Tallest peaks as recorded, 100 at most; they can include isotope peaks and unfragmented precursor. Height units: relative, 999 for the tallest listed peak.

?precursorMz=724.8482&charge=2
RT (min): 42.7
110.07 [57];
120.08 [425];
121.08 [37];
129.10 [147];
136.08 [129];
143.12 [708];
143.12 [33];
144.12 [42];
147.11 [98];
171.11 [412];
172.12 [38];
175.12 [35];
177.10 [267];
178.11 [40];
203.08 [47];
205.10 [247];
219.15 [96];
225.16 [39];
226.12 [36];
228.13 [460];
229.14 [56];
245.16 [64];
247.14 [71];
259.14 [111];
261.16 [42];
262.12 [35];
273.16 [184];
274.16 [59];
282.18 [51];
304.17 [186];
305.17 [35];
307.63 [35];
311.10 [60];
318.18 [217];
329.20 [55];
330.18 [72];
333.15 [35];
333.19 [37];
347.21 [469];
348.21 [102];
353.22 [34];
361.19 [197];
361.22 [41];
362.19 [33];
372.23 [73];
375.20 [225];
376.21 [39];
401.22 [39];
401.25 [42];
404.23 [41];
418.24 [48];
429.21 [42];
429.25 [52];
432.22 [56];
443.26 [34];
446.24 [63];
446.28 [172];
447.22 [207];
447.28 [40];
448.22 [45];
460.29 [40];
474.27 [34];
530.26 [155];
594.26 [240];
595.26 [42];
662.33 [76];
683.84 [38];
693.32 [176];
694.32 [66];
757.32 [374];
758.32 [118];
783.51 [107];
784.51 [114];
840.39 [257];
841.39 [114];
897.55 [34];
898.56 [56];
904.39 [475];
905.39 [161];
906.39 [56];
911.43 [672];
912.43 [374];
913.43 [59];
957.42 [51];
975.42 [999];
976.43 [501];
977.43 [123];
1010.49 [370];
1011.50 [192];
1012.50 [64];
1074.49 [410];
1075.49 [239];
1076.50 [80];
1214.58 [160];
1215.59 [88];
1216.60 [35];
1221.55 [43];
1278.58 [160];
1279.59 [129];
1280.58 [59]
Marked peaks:
y1+ +K 147.11
y2+ +N 261.16
y3+ +G 318.18
y4+ +E 447.22
y5+ +M(+15.99) 594.26
y6+ +Y 757.32
y7+ +F 904.39
y8+ +A 975.42
y9+ +V 1074.49
y10+ +F 1221.55
y11+ +G 1278.58
b2+ +GI 171.11
b3+ +G 228.13
b4+ +F 375.20
b5+ +V 474.27
y1-H2O+ 129.10
y4-H2O+ 429.21
y5-CH4SO+ 530.26
y6-CH4SO+ 693.32
y7-CH4SO+ 840.39
y8-CH4SO+ 911.43
y8-H2O+ 957.42
y9-CH4SO+ 1010.49
y11-CH4SO+ 1214.58
a2+ 143.12
a4+ 347.21
a5+ 446.28
int. GF-CO 177.10
int. GF 205.10
int. FV-CO 219.15
int. FV 247.14
int. GFV 304.17
int. YM(+15.99) 311.10
F immonium 120.08
Y immonium 136.08
F immonium 13C 121.08
a2+ 13C 144.12
b2+ 13C 172.12
int. GF-CO 13C 178.11
b3+ 13C 229.14
int. GFV 13C 305.17
a4+ 13C 348.21
b4+ 13C 376.21
a5+ 13C 447.28
y4+ 13C 448.22
y5+ 13C 595.26
y6-CH4SO+ 13C 694.32
y6+ 13C 758.32
y7-CH4SO+ 13C 841.39
y7+ 13C 905.39
y7+ 13C2 906.39
y8-CH4SO+ 13C 912.43
y8-CH4SO+ 13C2 913.43
y8+ 13C 976.43
y8+ 13C2 977.43
y9-CH4SO+ 13C 1011.50
y9-CH4SO+ 13C2 1012.50
y9+ 13C 1075.49
y9+ 13C2 1076.50
y11-CH4SO+ 13C 1215.59
y11-CH4SO+ 13C2 1216.60
y11+ 13C 1279.59
y11+ 13C2 1280.58
Putative IDs: {"GIGFVAFYM(+15.99)EGNK": 0.99}
PTMs: oxidation on M9 | Matched intensity: 85% | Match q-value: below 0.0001 | Observed mass: 1447.682 Da | Order taken from the database: G1-I2

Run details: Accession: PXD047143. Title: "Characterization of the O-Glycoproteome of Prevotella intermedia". organism=Prevotella intermedia ATCC 25611 = DSM 20706. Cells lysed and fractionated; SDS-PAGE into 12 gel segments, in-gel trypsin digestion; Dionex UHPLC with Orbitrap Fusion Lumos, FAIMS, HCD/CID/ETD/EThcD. Recorded for this sample: strain: ATCC 25611. Proteins were digested with trypsin. Analysis was carried out on Orbitrap Fusion Lumos.